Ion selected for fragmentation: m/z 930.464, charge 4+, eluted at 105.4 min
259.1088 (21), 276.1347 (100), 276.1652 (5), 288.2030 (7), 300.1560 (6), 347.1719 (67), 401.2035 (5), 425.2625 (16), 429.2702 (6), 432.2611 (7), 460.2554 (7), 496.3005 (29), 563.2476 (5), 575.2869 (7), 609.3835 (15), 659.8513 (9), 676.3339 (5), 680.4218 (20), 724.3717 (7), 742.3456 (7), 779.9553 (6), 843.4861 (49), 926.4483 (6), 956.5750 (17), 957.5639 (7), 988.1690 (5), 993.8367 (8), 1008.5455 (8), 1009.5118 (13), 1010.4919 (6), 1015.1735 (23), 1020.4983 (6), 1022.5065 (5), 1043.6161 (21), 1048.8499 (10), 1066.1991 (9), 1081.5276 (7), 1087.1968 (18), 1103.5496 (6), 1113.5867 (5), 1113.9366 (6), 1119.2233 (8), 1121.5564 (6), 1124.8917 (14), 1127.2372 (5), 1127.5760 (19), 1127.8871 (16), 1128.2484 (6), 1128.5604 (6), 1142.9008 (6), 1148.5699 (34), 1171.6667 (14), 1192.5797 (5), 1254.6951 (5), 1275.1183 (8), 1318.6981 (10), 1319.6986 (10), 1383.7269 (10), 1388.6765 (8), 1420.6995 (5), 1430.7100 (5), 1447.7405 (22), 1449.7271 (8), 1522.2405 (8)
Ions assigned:
288.2030,y2
425.2625,y3
496.3005,y4
609.3835,y5
680.4218,y6
843.4861,y7
956.5750,y8
1171.6667,y10
1318.6981,y11
659.8513,y11 2+
1447.7405,y12
724.3717,y12 2+
1388.6765,y23 2+
1015.1735,y26 3+
1048.8499,y27 3+
1087.1968,y28 3+
1124.8917,y29 3+
1148.5699,y30 3+
276.1347,b2
347.1719,b3
460.2554,b4
575.2869,b5
676.3339,b6
1254.6951,y11-CH4SO
1430.7100,y12-NH3
259.1088,b2-NH3
432.2611,a4
300.1560,int(AID)
401.2035,int(AIDT)
1319.6986,y11 M+1
Best candidate: FQAIDTPGILDRPTEEM[+15.9949]NNIEM[+15.9949]QSIYAIAHLR
Certainty: 0.99
Also possible: n/a
PTMs: oxidation on M17 and oxidation on M22 | Calculated monoisotopic mass: 3717.8131 Da | Intensity explained: 68% | Cleavages seen: 16 of 31 | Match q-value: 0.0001 | Source protein: Nucleolar GTP-binding protein 1 (NOG1, Q02892) | Position in protein: 216-247 | Protein's organism: Saccharomyces cerevisiae | Neutral mass: 3717.827 Da | Residues whose order the peaks leave open: F1-Q2, P7-I9, L10-I20, Q23-S24, L31-R32

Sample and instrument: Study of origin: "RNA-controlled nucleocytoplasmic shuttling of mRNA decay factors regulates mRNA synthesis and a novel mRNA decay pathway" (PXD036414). The sample was prepared from Saccharomyces cerevisiae. Sample conditions: treatment: anti-FLAG pull-down (bait Xrn1-FLAG); extract: SDS-PAGE in-gel tryptic digest. Proteins were cut into peptides with trypsin. The instrument in this experiment was Q Exactive; ions were fragmented by HCD.